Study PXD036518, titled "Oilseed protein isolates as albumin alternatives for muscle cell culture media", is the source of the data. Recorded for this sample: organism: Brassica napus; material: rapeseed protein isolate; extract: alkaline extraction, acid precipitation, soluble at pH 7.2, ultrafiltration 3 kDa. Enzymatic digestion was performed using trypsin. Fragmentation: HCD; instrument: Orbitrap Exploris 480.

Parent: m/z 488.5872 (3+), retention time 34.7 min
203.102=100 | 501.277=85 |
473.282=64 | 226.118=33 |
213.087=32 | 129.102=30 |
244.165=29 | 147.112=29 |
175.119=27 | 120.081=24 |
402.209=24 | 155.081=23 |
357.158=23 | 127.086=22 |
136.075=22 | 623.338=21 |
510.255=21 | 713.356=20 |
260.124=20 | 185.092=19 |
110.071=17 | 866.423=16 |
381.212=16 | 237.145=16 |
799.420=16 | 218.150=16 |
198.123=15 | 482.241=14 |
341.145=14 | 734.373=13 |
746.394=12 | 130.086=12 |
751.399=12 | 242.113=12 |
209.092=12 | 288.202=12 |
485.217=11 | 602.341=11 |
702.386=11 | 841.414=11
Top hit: TRGSVPDQLEYAK
ID confidence: 99%
Modifications: none
Chemical formula: C63H102N18O22
Explained intensity: 47%
Observed mass: 1462.740 Da
Peaks accounted for:
129.10	y1-H2O
130.09	y1-NH3
136.08	Imm-Y
147.11	y1
218.15	y2
341.15	internal-PDQ
381.21	y3
402.21	b4
473.28	a5
482.24	y8^2
501.28	b5
510.26	y4
623.34	y5
713.36	b7
734.37	y6-NH3
751.40	y6
841.41	b8
866.42	y7